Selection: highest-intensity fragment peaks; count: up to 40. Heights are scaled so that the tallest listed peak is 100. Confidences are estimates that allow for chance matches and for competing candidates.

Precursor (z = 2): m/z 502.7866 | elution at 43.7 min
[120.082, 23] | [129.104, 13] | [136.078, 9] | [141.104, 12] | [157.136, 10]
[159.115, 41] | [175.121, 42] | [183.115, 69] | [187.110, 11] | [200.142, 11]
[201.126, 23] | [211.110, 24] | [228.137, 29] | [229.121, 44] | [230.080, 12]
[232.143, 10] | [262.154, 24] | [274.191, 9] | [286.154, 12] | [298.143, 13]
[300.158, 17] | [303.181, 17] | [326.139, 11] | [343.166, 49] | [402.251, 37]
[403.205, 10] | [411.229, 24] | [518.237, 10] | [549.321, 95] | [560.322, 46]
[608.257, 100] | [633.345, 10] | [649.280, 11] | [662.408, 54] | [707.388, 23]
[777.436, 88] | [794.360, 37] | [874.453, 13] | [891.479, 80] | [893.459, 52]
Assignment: INDLFVQR
Match confidence: 0.99
Modified residues: none
Molecular formula: C45H73N13O13
Monoisotopic mass: 1003.5451 Da
Error: +13.5 ppm
Residues the ladder does not order: none
Labelled peaks: {"175.121": "y1+ +R", "303.181": "y2+ +Q", "402.251": "y3+ +V", "549.321": "y4+ +F", "662.408": "y5+ +L", "777.436": "y6+ +D", "891.479": "y7+ +N", "228.137": "b2+ +IN", "343.166": "b3+ +D", "286.154": "y2-NH3+", "874.453": "y7-NH3+", "211.110": "b2-NH3+", "326.139": "b3-NH3+", "200.142": "a2+", "230.080": "int. ND", "120.082": "immonium F"}
Probable co-eluting peptide: IDAFSQIGR [z=2] - b2+ 229.121, y2+ 232.143, b3+ 300.158, y5+ 560.322, y6+ 707.388, y8+ 893.459

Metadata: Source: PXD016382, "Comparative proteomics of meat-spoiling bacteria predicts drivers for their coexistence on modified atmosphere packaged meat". The sample: material: bacterial cells; medium: meat simulation medium; time: exponential growth phase. Cleavage enzyme: trypsin. Fragmentation: HCD; instrument: Q Exactive HF-X.